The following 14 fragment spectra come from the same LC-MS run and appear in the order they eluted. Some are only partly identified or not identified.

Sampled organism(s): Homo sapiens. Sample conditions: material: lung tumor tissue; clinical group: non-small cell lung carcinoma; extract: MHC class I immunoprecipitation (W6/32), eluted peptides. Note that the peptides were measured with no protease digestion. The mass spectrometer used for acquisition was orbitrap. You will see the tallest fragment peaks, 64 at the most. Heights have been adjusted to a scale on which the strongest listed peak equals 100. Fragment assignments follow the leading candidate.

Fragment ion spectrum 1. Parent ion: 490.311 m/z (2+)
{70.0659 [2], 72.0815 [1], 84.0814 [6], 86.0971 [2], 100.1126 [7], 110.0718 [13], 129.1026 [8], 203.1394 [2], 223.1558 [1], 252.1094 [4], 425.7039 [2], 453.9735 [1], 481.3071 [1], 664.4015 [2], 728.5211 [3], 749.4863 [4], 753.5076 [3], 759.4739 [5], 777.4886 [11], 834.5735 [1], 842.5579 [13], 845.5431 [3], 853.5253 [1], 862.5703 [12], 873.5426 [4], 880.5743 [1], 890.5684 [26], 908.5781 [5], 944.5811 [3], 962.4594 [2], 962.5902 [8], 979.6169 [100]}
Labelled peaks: 203.1394 y(2) | 728.5211 y(6) | 842.5579 y(7) | 252.1094 b(2) | 664.4015 b(5) | 777.4886 b(6) | 890.5684 b(7) | 759.4739 b(6)-18 | 873.5426 b(7)-17 | 749.4863 a(6) | 862.5703 a(7) | 481.3071 prec-18^2 | 979.6169 prec | 84.0814 imm. K-17 | 86.0971 imm. L/I | 110.0718 imm. H
Possible identities:
1. HNKRKIIA: 99%
Formula: C43H78N16O10 | Source protein: Trans-Golgi network integral membrane protein 2 (TGOLN2, O43493) | Species: Homo sapiens | Observed mass: 978.607 Da | Stretches of unproven order: K3-K5

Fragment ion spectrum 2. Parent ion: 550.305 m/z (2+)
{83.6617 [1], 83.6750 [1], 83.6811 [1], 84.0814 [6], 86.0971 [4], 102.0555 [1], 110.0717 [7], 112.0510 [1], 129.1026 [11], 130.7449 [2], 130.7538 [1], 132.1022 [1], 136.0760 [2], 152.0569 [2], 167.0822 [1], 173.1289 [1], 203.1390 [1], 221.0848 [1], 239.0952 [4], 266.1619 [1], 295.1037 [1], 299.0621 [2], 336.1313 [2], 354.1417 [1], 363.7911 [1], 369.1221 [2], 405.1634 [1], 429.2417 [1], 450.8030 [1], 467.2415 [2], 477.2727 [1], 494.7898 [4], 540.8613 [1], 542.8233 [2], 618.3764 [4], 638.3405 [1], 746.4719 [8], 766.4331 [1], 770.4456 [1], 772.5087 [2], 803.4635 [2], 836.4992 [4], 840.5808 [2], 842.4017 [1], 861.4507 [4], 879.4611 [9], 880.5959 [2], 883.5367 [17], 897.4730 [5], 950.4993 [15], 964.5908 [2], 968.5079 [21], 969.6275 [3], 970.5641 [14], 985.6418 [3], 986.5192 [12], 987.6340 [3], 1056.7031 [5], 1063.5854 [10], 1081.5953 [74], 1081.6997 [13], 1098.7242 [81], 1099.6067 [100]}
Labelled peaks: 132.1022 y(1) | 203.1390 y(2) | 618.3764 y(5) | 746.4719 y(6) | 883.5367 y(7) | 970.5641 y(8) | 354.1417 b(3) | 638.3405 b(5) | 766.4331 b(6) | 897.4730 b(7) | 968.5079 b(8) | 477.2727 y(8)-17^2 | 336.1313 b(3)-18 | 879.4611 b(7)-18 | 950.4993 b(8)-18 | 102.0555 a(1) | 1099.6067 prec | 84.0814 imm. K-17 | 86.0971 imm. L/I | 110.0717 imm. H
Possible identities:
1. ESHKRKMAI: 99%
Formula: C46H82N16O13S | Source protein: Pleiotropic regulator 1 (PLRG1, O43660) | Species: Homo sapiens | Observed mass: 1098.595 Da | Stretches of unproven order: none

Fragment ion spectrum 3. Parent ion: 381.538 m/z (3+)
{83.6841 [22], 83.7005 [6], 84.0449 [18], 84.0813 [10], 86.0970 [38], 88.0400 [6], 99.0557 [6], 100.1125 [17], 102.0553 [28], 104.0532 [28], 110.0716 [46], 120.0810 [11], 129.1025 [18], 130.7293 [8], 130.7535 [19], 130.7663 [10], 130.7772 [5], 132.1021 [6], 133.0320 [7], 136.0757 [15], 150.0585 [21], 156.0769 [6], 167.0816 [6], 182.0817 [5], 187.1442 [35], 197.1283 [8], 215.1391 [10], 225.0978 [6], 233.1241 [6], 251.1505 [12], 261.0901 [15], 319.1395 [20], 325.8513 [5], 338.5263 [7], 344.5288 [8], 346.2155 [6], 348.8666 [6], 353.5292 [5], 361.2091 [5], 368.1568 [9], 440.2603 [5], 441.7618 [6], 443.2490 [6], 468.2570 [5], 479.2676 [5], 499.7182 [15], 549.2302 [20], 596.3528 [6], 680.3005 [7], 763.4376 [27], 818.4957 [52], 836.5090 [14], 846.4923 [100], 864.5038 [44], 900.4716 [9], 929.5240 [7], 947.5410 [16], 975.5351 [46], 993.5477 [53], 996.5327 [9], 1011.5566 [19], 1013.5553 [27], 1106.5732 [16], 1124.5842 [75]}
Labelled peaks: 150.0585 y(1) | 900.4716 y(7) | 1013.5553 y(8) | 338.5263 y(8)^3 | 864.5038 b(7) | 993.5477 b(8) | 261.0901 y(2)-18 | 996.5327 y(8)-17 | 468.2570 b(4)-18 | 596.3528 b(5)-18 | 846.4923 b(7)-18 | 975.5351 b(8)-18 | 102.0553 a(1) | 215.1391 a(2) | 836.5090 a(7) | 251.1505 LH internal | 84.0449 imm. E-18 | 84.0813 imm. K-17 | 86.0970 imm. L/I | 104.0532 imm. M | 110.0716 imm. H
Possible identities:
1. ELRSKLHEM: 99%
Formula: C48H83N15O15S | Source protein: Myosin-11 (MYH11, P35749) | Species: Homo sapiens | Observed mass: 1141.592 Da | Stretches of unproven order: R3-H7

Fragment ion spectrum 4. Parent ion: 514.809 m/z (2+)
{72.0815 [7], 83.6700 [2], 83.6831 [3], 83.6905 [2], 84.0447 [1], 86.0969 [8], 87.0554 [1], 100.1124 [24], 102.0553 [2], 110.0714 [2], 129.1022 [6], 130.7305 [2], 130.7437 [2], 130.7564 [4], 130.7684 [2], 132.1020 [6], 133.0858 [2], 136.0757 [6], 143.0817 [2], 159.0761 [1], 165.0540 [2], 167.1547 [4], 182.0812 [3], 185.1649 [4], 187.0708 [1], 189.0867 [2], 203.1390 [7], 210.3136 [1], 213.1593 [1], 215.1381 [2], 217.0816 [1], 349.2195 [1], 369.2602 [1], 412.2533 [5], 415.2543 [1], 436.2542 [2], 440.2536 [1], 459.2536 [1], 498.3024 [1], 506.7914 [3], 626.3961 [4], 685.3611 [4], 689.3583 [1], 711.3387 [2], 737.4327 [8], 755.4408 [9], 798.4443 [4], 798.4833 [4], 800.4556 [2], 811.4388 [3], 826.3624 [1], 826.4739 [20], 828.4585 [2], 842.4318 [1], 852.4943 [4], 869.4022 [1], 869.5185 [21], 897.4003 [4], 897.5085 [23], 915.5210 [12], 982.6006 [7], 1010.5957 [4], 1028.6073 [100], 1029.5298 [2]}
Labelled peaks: 132.1020 y(1) | 203.1390 y(2) | 213.1593 b(2) | 369.2602 b(3) | 498.3024 b(4) | 626.3961 b(5) | 755.4408 b(6) | 826.4739 b(7) | 897.5085 b(8) | 798.4443 y(7)-18 | 737.4327 b(6)-18 | 440.2536 b(8)-18^2 | 185.1649 a(2) | 798.4833 a(7) | 869.5185 a(8) | 1028.6073 prec | 72.0815 imm. V | 84.0447 imm. E-18 | 86.0969 imm. L/I | 102.0553 imm. E
Possible identities:
1. VLREKEAAL: 99%
Formula: C45H81N13O14 | Source protein: Ligand-dependent nuclear receptor-interacting factor 1 (LRIF1, Q5T3J3) | Species: Homo sapiens | Observed mass: 1027.603 Da | Stretches of unproven order: V1-L2

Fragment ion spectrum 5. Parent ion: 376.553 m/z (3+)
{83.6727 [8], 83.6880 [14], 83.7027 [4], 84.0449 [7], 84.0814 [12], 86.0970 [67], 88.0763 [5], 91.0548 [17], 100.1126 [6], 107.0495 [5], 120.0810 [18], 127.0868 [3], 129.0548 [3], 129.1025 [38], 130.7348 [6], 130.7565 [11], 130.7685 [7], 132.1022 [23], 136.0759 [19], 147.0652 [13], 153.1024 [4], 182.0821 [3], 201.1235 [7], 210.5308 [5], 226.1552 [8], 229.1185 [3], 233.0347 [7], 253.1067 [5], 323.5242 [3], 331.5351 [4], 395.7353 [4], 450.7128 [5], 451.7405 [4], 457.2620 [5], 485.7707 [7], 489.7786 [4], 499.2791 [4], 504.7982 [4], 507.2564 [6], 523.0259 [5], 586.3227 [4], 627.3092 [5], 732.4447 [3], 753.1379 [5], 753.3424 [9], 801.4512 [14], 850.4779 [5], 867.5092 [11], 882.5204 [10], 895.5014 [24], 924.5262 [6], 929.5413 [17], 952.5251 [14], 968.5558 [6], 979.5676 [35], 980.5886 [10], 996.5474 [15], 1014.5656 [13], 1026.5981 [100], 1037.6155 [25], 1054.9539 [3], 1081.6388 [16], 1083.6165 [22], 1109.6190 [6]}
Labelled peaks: 132.1022 y(1) | 586.3227 y(4) | 801.4512 y(6) | 929.5413 y(7) | 1026.5981 y(8) | 996.5474 b(8) | 504.7982 y(8)-18^2 | 489.7786 b(8)-18^2 | 968.5558 a(8) | 732.4447 PKSKKY internal | 84.0814 imm. K-17 | 86.0970 imm. L/I | 136.0759 imm. Y
Possible identities:
1. TPKSKKYYL: 99%
Formula: C54H86N12O14 | Source protein: Thyroid hormone receptor-associated protein 3 (THRAP3, Q9Y2W1) | Species: Homo sapiens | Observed mass: 1126.637 Da | Stretches of unproven order: S4-K5, K6-Y8

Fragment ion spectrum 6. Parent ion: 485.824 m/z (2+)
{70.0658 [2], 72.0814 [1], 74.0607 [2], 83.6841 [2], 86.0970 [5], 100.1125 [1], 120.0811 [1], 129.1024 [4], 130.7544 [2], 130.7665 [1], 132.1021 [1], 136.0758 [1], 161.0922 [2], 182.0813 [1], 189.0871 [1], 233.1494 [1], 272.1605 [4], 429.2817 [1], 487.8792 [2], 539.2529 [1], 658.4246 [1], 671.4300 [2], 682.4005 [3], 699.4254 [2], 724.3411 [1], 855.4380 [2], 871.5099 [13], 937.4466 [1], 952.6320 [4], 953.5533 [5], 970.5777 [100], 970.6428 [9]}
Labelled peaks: 132.1021 y(1) | 970.6428 prec | 86.0970 imm. L/I
Possible identities:
1. EALLKRKL: 60%
Observed mass: 969.633 Da

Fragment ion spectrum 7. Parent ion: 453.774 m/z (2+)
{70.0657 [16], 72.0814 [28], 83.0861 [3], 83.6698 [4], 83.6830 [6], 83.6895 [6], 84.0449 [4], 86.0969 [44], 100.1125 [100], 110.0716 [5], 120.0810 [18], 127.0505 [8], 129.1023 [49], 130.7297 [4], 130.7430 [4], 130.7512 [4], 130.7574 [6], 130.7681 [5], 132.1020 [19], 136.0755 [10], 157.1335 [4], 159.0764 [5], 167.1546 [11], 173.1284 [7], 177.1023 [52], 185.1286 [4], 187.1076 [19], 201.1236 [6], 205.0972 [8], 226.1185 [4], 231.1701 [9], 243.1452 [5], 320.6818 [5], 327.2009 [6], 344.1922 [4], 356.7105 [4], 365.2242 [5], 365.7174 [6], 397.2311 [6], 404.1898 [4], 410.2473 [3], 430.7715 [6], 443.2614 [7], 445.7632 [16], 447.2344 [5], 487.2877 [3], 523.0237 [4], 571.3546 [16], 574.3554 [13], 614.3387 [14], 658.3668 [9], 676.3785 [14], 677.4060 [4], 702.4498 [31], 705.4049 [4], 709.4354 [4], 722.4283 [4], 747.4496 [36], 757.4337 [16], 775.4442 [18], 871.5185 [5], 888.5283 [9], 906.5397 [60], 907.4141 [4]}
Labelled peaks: 132.1020 y(1) | 231.1701 y(2) | 574.3554 y(5) | 702.4498 y(6) | 205.0972 b(2) | 447.2344 b(4) | 676.3785 b(6) | 775.4442 b(7) | 658.3668 b(6)-18 | 757.4337 b(7)-18 | 177.1023 a(2) | 747.4496 a(7) | 906.5397 prec | 344.1922 NKT internal | 443.2614 NKTV internal | 72.0814 imm. V | 86.0969 imm. L/I | 120.0810 imm. F
Possible identities:
1. GFKNKTVL: 99%
Formula: C42H71N11O11 | Source protein: Large ribosomal subunit protein bL36m (MRPL36, Q9P0J6) | Species: Homo sapiens | Observed mass: 905.533 Da | Stretches of unproven order: G1-F2, K5-T6

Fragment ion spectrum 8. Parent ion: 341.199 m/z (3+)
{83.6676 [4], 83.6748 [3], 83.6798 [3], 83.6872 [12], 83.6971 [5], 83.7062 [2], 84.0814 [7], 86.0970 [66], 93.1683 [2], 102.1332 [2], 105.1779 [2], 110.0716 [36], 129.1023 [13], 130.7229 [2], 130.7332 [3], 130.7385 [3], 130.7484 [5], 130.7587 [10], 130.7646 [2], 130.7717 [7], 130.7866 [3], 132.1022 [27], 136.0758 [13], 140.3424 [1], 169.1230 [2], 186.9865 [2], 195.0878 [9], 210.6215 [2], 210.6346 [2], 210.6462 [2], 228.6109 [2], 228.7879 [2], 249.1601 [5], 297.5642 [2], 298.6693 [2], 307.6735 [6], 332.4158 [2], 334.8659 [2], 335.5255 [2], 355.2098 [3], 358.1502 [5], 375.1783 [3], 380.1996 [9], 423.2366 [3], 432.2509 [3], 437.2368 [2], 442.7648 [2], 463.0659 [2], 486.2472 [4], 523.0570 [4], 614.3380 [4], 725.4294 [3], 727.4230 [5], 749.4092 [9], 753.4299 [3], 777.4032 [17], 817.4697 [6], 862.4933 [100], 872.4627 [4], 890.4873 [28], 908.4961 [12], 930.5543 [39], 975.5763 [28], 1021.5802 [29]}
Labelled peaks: 132.1022 y(1) | 442.7648 y(7)^2 | 195.0878 b(2) | 358.1502 b(3) | 486.2472 b(4) | 614.3380 b(5) | 307.6735 b(5)^2 | 777.4032 b(6) | 890.4873 b(7) | 298.6693 b(5)-18^2 | 380.1996 b(6)-18^2 | 437.2368 b(7)-17^2 | 749.4092 a(6) | 862.4933 a(7) | 335.5255 prec-17^3 | 1021.5802 prec | 84.0814 imm. K-17 | 86.0970 imm. L/I | 110.0716 imm. H | 136.0758 imm. Y
Possible identities:
1. HGYKKYLL: 99%
Formula: C50H76N12O11 | Source protein: Twinfilin-1 (TWF1, Q12792) | Species: Homo sapiens | Observed mass: 1020.575 Da | Stretches of unproven order: none

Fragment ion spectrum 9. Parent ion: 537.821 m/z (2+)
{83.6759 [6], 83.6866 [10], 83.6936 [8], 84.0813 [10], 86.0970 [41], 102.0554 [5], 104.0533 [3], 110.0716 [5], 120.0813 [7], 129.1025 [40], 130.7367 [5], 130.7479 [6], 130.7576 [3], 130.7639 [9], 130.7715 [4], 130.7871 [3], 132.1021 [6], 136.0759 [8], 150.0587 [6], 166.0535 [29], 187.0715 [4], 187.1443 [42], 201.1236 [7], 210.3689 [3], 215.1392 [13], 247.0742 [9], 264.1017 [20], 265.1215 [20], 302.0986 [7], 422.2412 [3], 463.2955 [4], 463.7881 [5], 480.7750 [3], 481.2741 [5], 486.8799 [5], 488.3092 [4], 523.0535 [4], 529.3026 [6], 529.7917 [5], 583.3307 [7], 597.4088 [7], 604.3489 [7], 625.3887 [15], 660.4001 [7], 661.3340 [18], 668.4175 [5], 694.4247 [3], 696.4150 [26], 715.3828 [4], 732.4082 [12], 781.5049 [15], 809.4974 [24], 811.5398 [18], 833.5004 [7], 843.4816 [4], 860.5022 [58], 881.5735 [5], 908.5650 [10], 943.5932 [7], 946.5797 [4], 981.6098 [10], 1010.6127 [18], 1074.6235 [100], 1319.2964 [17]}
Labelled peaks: 150.0587 y(1) | 264.1017 y(2) | 604.3489 y(5) | 732.4082 y(6) | 860.5022 y(7) | 215.1392 b(2) | 811.5398 b(7) | 463.2955 b(8)^2 | 247.0742 y(2)-17 | 715.3828 y(6)-17 | 843.4816 y(7)-17 | 422.2412 y(7)-17^2 | 908.5650 b(8)-17 | 187.1443 a(2) | 529.3026 prec-17^2 | 84.0813 imm. K-17 | 86.0970 imm. L/I | 104.0533 imm. M
Possible identities:
1. TLKQKLVNM: 99%
Formula: C47H87N13O13S | Observed mass: 1073.627 Da | Stretches of unproven order: T1-L2, K5-V7

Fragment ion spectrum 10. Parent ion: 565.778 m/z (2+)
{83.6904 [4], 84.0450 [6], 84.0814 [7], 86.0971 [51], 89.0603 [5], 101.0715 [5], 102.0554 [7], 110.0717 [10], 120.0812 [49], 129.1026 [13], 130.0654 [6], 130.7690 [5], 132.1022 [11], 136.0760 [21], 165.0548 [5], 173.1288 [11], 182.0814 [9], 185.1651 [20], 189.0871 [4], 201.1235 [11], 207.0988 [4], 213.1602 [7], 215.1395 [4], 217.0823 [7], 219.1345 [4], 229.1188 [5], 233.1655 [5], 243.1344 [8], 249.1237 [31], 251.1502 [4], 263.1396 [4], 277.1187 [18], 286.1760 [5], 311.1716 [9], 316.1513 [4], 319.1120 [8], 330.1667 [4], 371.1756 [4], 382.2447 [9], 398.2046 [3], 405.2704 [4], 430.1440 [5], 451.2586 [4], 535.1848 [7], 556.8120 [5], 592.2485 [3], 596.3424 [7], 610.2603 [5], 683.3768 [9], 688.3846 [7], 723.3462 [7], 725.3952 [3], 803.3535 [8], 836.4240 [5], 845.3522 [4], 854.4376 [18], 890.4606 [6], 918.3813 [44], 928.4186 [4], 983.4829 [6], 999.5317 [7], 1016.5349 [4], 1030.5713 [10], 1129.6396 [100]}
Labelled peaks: 132.1022 y(1) | 382.2447 y(3) | 725.3952 y(6) | 854.4376 y(7) | 983.4829 y(8) | 277.1187 b(2) | 836.4240 y(7)-18 | 249.1237 a(2) | 84.0450 imm. E-18 | 86.0971 imm. L/I | 101.0715 imm. Q | 102.0554 imm. E | 110.0717 imm. H | 120.0812 imm. F
Possible identities:
1. FEENTQHLL: 99%
Formula: C50H75N13O17 | Source protein: Transmembrane protein 131-like (TMEM131L, A2VDJ0) | Species: Homo sapiens | Observed mass: 1129.541 Da | Stretches of unproven order: N4-Q6, H7-L8

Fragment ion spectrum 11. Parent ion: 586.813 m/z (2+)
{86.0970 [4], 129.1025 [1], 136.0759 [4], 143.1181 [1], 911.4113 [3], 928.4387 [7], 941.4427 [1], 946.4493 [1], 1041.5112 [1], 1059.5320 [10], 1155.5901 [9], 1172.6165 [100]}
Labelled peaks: 928.4387 b(7) | 1041.5112 b(8) | 911.4113 b(7)-17 | 1172.6165 prec | 86.0970 imm. L/I
Possible identities:
1. REWQGRDLL: 90%
Formula: C51H81N17O15 | Source protein: GTPase IMAP family member 7 (GIMAP7, Q8NHV1) | Species: Homo sapiens | Observed mass: 1171.611 Da | Stretches of unproven order: R1-D7

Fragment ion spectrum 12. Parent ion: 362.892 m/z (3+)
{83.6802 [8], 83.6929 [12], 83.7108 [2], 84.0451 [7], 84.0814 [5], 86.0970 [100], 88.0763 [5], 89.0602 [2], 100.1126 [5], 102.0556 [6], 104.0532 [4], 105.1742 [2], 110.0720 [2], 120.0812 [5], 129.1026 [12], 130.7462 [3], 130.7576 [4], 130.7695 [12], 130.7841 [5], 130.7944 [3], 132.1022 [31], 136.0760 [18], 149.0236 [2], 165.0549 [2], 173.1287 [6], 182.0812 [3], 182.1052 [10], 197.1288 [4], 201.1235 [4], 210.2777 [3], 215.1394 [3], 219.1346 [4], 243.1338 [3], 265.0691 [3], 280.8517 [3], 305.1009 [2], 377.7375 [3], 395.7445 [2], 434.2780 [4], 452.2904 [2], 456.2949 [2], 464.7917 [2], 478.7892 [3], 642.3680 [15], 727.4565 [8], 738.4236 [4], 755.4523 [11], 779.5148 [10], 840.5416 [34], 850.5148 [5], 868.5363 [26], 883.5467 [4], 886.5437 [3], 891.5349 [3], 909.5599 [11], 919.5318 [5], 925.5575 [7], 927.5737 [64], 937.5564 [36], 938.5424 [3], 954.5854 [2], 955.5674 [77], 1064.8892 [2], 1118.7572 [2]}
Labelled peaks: 132.1022 y(1) | 219.1346 y(2) | 886.5437 y(7) | 201.1235 b(2) | 642.3680 b(5) | 755.4523 b(6) | 868.5363 b(7) | 955.5674 b(8) | 738.4236 b(6)-17 | 937.5564 b(8)-18 | 938.5424 b(8)-17 | 173.1287 a(2) | 727.4565 a(6) | 840.5416 a(7) | 927.5737 a(8) | 84.0451 imm. E-18 | 86.0970 imm. L/I | 102.0556 imm. E
Possible identities:
1. TVRERLISL: 98%
Formula: C47H87N15O14 | Source protein: Microtubule-actin cross-linking factor 1, isoforms 1/2/3/4/5 (MACF1, Q9UPN3) | Species: Homo sapiens | Observed mass: 1085.654 Da | Stretches of unproven order: T1-V2, R3-R5

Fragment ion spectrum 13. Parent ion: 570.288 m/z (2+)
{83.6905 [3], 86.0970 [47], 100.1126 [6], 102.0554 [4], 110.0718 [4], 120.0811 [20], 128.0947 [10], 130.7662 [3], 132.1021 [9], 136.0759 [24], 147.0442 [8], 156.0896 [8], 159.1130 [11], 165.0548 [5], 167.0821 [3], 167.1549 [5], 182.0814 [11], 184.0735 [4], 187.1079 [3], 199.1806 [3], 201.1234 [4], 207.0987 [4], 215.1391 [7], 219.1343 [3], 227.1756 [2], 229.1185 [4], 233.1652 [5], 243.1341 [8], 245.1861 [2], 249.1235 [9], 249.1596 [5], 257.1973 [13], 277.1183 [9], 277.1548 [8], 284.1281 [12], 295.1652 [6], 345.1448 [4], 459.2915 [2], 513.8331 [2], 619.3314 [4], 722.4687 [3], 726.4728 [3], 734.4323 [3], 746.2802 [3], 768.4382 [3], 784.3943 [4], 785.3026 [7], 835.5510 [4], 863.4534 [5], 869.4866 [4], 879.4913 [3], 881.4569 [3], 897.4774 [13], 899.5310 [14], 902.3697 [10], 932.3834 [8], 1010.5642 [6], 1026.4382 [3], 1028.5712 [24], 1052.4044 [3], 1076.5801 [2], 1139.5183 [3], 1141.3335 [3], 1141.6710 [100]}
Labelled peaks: 132.1021 y(1) | 619.3314 y(5) | 863.4534 y(7) | 277.1183 b(2) | 243.1341 y(2)-18 | 249.1235 a(2) | 86.0970 imm. L/I | 102.0554 imm. E | 120.0811 imm. F
Possible identities:
1. FEMITKEEL: 85%
Formula: C51H82N10O17S | Source protein: Translocation protein SEC62 (SEC62, Q99442) | Species: Homo sapiens | Observed mass: 1138.561 Da | Stretches of unproven order: F1-E2, M3-I4, T5-E8

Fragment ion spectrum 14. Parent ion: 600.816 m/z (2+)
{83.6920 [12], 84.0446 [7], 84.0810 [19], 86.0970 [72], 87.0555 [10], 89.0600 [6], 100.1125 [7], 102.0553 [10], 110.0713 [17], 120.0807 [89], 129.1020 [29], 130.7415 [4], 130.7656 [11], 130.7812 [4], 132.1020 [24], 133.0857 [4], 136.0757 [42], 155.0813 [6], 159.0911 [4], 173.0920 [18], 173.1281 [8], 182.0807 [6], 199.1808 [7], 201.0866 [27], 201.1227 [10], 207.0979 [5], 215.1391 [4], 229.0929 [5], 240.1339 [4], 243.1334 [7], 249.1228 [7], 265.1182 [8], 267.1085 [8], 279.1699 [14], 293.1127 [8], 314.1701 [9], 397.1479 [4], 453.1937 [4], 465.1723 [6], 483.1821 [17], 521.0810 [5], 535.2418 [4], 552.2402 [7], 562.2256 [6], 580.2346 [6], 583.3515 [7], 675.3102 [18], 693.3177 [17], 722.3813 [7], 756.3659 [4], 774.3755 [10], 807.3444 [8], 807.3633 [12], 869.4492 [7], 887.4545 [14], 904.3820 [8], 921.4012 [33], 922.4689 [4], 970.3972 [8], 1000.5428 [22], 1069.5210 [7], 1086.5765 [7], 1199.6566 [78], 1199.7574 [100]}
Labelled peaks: 132.1020 y(1) | 279.1699 y(2) | 675.3102 y(6) | 774.3755 y(7) | 887.4545 y(8) | 1000.5428 y(9) | 201.0866 b(2) | 314.1701 b(3) | 922.4689 b(9) | 1069.5210 b(10) | 756.3659 y(7)-18 | 869.4492 y(8)-18 | 173.0920 a(2) | 397.1479 HSGD internal | 84.0446 imm. E-18 | 86.0970 imm. L/I | 102.0553 imm. E | 110.0713 imm. H | 120.0807 imm. F
Possible identities:
1. AELLVHSGDFL: 99%
Formula: C55H85N13O17 | Source protein: Tyrosine-protein kinase Fes/Fps (FES, P07332) | Species: Homo sapiens | Observed mass: 1199.617 Da | Stretches of unproven order: A1-E2, H6-D9